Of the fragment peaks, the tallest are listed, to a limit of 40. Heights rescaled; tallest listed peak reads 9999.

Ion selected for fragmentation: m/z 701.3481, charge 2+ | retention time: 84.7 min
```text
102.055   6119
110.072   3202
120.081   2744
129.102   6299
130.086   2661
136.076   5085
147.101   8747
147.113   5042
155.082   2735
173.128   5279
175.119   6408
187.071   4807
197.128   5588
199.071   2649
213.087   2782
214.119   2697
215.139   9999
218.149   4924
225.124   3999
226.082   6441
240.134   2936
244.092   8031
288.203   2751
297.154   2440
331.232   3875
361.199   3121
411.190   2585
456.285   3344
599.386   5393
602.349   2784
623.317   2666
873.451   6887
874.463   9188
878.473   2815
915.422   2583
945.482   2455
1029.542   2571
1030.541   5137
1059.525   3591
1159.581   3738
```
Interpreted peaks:
ion	m/z
y1 +K	147.113
y2 +A	218.149
y3 +L	331.232
y6 +EAA	602.349
y9 +DEV	945.482
y10 +N	1059.525
b2 +EN	244.092
y1-H2O	129.102
y1-NH3	130.086
y5-NH3	456.285
b2-H2O	226.082
a1	102.055
Shortlist:
1. ENVNDEVEAALAK [0.99]
Modified residues: none
Theoretical neutral mass: 1400.6783 Da
Precursor mass error: +2.4 ppm
Explained intensity: 31%
Bonds covered: 7 of 12
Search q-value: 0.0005
Protein: Tektin (CHLREDRAFT_24358, A8J8F6)
Location: 350-362
Organism: Chlamydomonas reinhardtii
Precursor neutral mass: 1400.682 Da
Residues the ladder does not order: E1-N2, D5-V7, E8-A10

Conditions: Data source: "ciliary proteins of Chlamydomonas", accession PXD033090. organism=Chlamydomonas reinhardtii. The sample: strain: 21gr (CC-1690, mt+); genotype: wild type; material: cilia. For digestion, trypsin was used. The measurements used Q Exactive HF as the mass spectrometer and HCD for fragmentation.